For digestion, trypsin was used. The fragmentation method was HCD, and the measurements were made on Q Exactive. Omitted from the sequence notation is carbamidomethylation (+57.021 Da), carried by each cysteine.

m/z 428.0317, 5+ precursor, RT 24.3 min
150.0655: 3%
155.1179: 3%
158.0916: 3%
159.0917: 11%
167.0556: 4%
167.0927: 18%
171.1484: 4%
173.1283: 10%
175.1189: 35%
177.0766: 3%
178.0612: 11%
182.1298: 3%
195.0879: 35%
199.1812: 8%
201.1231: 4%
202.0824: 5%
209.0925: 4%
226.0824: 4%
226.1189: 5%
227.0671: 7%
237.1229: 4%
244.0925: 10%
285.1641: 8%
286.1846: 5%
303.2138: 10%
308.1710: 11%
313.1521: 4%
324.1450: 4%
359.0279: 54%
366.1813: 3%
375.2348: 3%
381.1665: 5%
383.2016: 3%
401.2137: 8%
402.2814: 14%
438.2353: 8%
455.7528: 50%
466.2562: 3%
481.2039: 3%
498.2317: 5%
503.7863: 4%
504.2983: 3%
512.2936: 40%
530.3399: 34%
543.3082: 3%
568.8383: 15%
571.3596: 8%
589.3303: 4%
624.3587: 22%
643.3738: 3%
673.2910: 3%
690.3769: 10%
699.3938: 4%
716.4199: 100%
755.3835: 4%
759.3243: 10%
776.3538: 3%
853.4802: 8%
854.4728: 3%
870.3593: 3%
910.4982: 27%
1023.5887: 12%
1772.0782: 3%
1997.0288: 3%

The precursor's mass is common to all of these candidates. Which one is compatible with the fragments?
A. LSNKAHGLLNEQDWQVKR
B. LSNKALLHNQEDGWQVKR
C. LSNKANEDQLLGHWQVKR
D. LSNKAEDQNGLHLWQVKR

C, sequence LSNKANEDQLLGHWQVKR.

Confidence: very high, 99%
Fragment annotation: 158.0916 y1-NH3, 159.0917 imm. W, 167.0927 int GH-CO, 173.1283 a2, 175.1189 y1, 195.0879 int GH, 201.1231 b2, 202.0824 int SN, 226.0824 int NE-H2O, 244.0925 int NE, 285.1641 y6^3, 286.1846 y2-NH3, 303.2138 y2, 308.1710 int LGH, 324.1450 int HW, 381.1665 int GHW, 401.2137 int SNKA, 402.2814 y3, 455.7528 y7^2, 503.7863 y8-NH3^2, 512.2936 y8^2, 530.3399 y4, 568.8383 y9^2, 624.3587 y10-NH3^2, 690.3769 y11^2, 699.3938 y5-NH3, 716.4199 y5, 853.4802 y6, 910.4982 y7, 1023.5887 y8